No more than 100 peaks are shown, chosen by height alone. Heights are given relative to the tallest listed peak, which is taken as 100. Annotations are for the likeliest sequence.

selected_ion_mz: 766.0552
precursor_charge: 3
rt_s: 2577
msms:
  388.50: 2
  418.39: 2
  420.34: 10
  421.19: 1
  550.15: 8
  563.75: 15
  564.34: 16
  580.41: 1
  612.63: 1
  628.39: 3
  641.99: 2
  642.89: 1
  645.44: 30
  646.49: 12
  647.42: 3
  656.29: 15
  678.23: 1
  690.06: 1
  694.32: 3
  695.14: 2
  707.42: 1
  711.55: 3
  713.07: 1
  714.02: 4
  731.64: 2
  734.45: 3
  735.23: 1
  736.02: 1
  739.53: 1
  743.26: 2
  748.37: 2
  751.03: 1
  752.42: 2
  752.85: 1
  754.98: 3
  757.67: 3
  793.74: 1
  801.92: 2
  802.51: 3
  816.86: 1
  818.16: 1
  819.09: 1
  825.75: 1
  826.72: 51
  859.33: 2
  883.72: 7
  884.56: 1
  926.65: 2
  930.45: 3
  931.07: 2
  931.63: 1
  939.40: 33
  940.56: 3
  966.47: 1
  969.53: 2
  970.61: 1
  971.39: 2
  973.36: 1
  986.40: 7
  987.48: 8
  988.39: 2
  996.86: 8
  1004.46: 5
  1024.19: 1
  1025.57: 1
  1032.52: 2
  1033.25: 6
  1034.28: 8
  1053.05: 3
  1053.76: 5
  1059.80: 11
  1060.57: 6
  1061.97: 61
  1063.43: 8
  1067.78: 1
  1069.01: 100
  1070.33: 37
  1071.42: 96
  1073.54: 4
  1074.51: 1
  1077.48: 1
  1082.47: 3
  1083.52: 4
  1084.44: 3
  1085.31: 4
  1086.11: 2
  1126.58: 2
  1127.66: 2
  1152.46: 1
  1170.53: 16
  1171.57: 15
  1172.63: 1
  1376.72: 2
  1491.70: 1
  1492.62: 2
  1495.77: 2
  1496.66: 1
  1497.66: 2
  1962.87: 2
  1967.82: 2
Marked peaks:
y5 645.44
y8 986.40
y9 1073.54
y10 1170.53
y13 2+ 939.40
b1 420.34
b3 694.32
b4 2+ 563.75
b6 2+ 656.29
b9 2+ 826.72
b10 2+ 883.72
b13 2+ 1061.97
y5-NH3 628.39
b1 isotope 421.19
y5 isotope 646.49
y9 isotope 1074.51
y10 isotope 1171.57
Possible identities:
#1 [TMTpro]-DC[Carbamidomethyl]NK[TMTpro]PSPEDNIQDR 0.99
Modifications: a TMTpro tag on the N-terminus, carbamidomethylation on C2 and a TMTpro tag on K4 | Elemental formula: C82[13C]14H156N24[15N]4O34S | Monoisotopic mass: 2295.1411 Da | Mass error: +1.2 ppm | Intensity explained: 39% | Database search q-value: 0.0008 | Observed mass: 2295.144 Da

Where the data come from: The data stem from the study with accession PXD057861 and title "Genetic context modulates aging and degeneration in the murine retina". Sample organism: Mus musculus. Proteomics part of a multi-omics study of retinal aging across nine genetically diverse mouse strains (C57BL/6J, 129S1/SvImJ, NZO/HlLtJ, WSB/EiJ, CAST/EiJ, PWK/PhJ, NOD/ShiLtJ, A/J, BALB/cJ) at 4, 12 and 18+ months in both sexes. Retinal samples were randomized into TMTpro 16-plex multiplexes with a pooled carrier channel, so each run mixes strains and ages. Conditions of this sample: material: retina; mixed conditions: nine mouse strains at 4, 12 and 18 months, both sexes, plus pooled carrier channel. The digest was prepared with trypsin. Tandem mass spectra were obtained on Orbitrap Eclipse by means of CID fragmentation. Fragment tolerance: 0.5 m/z.